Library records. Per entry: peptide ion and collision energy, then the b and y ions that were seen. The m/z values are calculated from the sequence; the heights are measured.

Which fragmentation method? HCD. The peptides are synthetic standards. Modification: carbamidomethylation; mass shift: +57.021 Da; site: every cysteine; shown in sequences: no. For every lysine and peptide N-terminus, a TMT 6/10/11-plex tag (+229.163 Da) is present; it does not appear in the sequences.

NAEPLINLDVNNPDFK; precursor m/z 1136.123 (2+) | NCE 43
	344.213  90 = b1
	376.276  36 = y1
	415.250  73 = b2
	523.344  82 = y2
	544.293  100 = b3
	638.371  5 = y3
	641.346  27 = b4
	735.424  39 = y4
	754.430  32 = b5
	849.467  6 = y5
	867.514  11 = b6
	963.510  5 = y6
	964.520  3 = y15^2
	981.557  7 = b7
	1062.578  3 = y7
	1094.641  1 = b8
	1177.605  2 = y8
	1209.668  5 = b9

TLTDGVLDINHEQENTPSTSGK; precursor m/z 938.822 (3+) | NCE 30
	331.218  14 = b1
	376.276  24 = y1
	433.297  12 = y2
	444.302  9 = b2
	520.329  16 = y3
	621.377  13 = y4
	660.377  39 = b4
	704.885  10 = b11^2
	708.409  10 = y5
	717.398  14 = b5
	769.407  19 = b12^2
	805.462  100 = y6
	816.466  25 = b6
	829.403  4 = y13^2
	833.436  14 = b13^2
	897.957  7 = b14^2
	906.509  23 = y7
	929.551  14 = b7
	943.458  3 = y15^2
	954.979  6 = b15^2
	1005.503  6 = b16^2
	1020.552  20 = y8
	1044.578  45 = b8
	1149.595  17 = y9
	1242.624  4 = y21^2
	1271.704  21 = b10
	1277.653  15 = y10
	1406.696  8 = y11

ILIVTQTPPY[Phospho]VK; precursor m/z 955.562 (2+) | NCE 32
	343.254  34 = b1
	376.276  32 = y1
	456.338  46 = b2
	475.344  8 = y2
	569.422  54 = b3
	668.491  38 = b4
	718.374  2 = y3
	769.539  16 = b5
	815.427  10 = y4
	897.597  19 = b6
	912.479  100 = y5
	998.645  39 = b7
	1013.527  16 = y6
	1242.633  10 = y8
	1341.702  6 = y9
	1454.786  3 = y10
	1567.870  2 = y11